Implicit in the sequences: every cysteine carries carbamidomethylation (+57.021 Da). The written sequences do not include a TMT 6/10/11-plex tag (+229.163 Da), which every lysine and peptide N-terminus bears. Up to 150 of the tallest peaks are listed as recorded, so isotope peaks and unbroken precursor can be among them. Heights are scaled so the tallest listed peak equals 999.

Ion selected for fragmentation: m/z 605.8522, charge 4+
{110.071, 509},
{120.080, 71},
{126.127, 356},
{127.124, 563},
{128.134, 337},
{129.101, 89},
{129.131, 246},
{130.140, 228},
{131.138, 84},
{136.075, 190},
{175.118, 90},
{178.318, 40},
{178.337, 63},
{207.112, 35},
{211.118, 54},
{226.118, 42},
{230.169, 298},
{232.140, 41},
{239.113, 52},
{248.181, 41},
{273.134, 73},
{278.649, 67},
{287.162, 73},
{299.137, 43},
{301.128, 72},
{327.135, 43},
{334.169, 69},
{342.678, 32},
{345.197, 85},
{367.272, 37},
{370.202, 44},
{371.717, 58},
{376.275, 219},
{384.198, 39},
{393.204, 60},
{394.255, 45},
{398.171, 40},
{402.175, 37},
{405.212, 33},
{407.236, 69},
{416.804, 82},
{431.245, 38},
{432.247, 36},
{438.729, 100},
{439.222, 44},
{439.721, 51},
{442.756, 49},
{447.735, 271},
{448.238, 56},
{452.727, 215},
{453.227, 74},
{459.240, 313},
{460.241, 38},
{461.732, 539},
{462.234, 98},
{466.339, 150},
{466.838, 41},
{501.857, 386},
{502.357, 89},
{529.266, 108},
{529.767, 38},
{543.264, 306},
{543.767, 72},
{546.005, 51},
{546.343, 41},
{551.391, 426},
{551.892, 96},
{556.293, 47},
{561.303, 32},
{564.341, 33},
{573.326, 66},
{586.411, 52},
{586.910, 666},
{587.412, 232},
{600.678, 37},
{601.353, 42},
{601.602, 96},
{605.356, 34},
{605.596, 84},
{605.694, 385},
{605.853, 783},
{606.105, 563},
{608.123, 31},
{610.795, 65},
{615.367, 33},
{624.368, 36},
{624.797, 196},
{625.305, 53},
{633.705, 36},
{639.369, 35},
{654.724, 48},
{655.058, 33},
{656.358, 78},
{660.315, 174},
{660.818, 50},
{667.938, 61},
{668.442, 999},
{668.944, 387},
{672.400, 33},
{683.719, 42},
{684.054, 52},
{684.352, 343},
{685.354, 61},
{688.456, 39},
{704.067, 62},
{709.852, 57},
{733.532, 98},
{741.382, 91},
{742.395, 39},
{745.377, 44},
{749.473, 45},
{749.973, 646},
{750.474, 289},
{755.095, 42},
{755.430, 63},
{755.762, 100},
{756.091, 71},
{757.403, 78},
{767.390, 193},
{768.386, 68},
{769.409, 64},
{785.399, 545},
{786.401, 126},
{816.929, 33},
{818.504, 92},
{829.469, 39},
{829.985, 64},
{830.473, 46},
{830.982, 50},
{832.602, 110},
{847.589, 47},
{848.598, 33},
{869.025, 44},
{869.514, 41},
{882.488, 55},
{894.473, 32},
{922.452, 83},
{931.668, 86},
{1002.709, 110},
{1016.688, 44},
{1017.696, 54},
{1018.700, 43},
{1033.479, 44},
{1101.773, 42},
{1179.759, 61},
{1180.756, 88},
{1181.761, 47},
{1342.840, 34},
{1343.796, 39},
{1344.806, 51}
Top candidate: DNPQTHYYAVAVVKK (99%)
Molecular formula: C103[13C]12H181N24[15N]3O29
Calculated monoisotopic mass: 2419.3832 Da
Matched intensity: 75%
Cleavages seen: 14 of 14
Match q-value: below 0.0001
Source protein: Serotransferrin (TF, Q29443)
Neutral mass: 2419.380 Da
Explained peaks:
110.07: imm H
126.13: reporter ion
127.12: reporter ion
128.13: reporter ion
129.13: reporter ion
130.14: reporter ion
131.14: reporter ion
136.08: imm Y
211.12: internal TH-CO
226.12: internal PQ
230.17: tag ion
239.11: internal TH
273.13: internal HY-CO
299.14: internal YY-CO
301.13: internal HY
327.14: internal YY
345.20: b1
367.27: y2^2+
376.28: y1
398.17: internal YYA
402.18: internal THY
405.21: internal YAVA
416.80: y3^2+
431.25: a2
452.73: b6-H2O^2+
453.23: b6-H2O^2+ iso1
459.24: b2
460.24: b2 iso1
461.73: b6^2+
462.23: b6^2+ iso1
466.34: y4^2+
466.84: y4^2+ iso1
501.86: y5^2+
502.36: y5^2+ iso1
543.26: b7^2+
543.77: b7^2+ iso1
546.01: y10^3+
546.34: y10^3+ iso1
551.39: y6^2+
551.89: y6^2+ iso1
556.29: b3
586.91: y7^2+
587.41: y7^2+ iso1
601.35: precursor-H2O^4+
601.60: precursor-NH3^4+
605.85: precursor^4+
606.11: precursor^4+ iso1
624.80: b8^2+
654.72: y13^3+
655.06: y13^3+ iso1
656.36: a4
660.32: b9^2+
660.82: b9^2+ iso1
668.44: y8^2+
668.94: y8^2+ iso1
684.35: b4
685.35: b4 iso1
709.85: b10^2+
733.53: y2
749.97: y9^2+
750.47: y9^2+ iso1
757.40: a5
767.39: b5-H2O
785.40: b5
786.40: b5 iso1
818.50: y10^2+
832.60: y3
869.03: y11^2+
922.45: b6
931.67: y4
1002.71: y5
1101.77: y6

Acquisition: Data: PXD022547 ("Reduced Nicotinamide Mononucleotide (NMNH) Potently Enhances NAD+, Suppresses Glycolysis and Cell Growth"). Organism(s): Homo sapiens. Experimental condition: material: cultured cells. Enzyme used for proteolysis: trypsin. Tandem mass spectra were obtained on Orbitrap Fusion Lumos by means of HCD fragmentation.